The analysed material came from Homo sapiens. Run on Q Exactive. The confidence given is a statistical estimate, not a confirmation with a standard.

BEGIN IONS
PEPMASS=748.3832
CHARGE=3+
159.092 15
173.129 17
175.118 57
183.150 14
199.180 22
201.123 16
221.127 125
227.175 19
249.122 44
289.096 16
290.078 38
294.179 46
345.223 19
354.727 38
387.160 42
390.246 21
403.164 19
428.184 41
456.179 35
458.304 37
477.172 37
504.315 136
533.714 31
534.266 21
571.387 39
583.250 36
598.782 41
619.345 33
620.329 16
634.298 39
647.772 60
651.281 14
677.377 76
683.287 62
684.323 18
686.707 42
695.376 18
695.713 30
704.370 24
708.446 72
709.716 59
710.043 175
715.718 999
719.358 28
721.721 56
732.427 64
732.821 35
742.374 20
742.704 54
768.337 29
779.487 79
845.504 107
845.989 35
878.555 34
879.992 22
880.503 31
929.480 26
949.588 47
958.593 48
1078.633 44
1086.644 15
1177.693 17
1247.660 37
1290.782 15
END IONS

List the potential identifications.
DRDS[Phospho]QRDLVEAVAHILGIR, 0.99

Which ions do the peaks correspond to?
y1 (175.118); IL-CO internal (199.180); IL internal (227.175); y3 (345.223); y6 2+ (354.727); b3 (387.160); y7 2+ (390.246); b7-H3PO4 2+ (428.184); b4-H3PO4 (456.179); y4 (458.304); b7 2+ (477.172); b8 2+ (533.714); b9-H3PO4 2+ (534.266); y5 (571.387); b9 2+ (583.250); b10-H3PO4 2+ (598.782); b11-H3PO4 2+ (634.298); b10 2+ (647.772); b11 2+ (683.287); y6 (708.446); y18 3+ (710.043); parent-H3PO4 3+ (715.718); b13-H3PO4 2+ (719.358); b12 2+ (732.821); parent-H2O 3+ (742.374); parent-NH3 3+ (742.704); b13 2+ (768.337); y7 (779.487); y8 (878.555); y16-H3PO4 2+ (879.992); y16-H3PO4 2+ isotope (880.503); b17-H3PO4 2+ (929.480); y9 (949.588); y10 (1078.633); y11 (1177.693); y12 (1290.782)